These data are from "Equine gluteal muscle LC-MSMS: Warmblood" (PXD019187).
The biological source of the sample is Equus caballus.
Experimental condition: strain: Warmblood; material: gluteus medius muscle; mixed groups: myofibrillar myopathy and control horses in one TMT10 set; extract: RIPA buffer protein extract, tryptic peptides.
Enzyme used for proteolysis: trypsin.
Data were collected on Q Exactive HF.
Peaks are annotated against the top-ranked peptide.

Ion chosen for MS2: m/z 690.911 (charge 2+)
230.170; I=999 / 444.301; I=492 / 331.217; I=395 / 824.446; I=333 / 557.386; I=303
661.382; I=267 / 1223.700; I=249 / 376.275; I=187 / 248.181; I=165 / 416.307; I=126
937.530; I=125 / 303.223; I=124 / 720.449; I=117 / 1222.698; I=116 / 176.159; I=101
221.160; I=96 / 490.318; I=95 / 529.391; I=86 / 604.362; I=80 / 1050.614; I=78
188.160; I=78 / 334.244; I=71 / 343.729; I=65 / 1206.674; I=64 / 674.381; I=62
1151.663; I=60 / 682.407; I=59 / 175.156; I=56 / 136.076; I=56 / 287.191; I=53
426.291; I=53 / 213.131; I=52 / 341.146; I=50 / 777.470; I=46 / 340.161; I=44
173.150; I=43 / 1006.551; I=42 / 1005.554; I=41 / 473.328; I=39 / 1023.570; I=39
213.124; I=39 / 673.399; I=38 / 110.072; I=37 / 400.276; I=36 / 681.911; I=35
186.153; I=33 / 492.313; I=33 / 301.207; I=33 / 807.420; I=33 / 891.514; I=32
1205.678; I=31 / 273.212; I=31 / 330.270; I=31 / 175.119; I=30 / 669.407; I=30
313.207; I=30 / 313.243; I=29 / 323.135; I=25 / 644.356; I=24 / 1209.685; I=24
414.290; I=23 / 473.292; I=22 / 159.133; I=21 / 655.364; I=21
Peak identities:
m/z 136.076: Y immonium
m/z 230.170: intact tag
m/z 303.223: a1
m/z 331.217: b1
m/z 376.275: y1
m/z 416.307: a2
m/z 426.291: b2-H2O
m/z 444.301: b2
m/z 473.292: y2-NH3
m/z 490.318: y2
m/z 529.391: a3
m/z 557.386: b3
m/z 604.362: y3
m/z 644.356: y4-NH3
m/z 661.382: y4
m/z 681.911: prec-H2O++
m/z 682.407: prec-NH3++
m/z 720.449: b4
m/z 777.470: b5
m/z 807.420: y5-NH3
m/z 824.446: y5
m/z 891.514: b6
m/z 937.530: y6
m/z 1005.554: b7
m/z 1006.551: b7 M+1
m/z 1050.614: y7
ID: [TMT6plex]-TLIYGNNK[TMT6plex]
Confidence: very strong
Alternative assignments: nothing close
Modified residues: a TMT 6/10/11-plex tag on the N-terminus and a TMT 6/10/11-plex tag on K8; Matched intensity: 67%; Bond coverage: 7 of 7; Measured neutral mass: 1379.807 Da; Order not fixed by the main ion series: none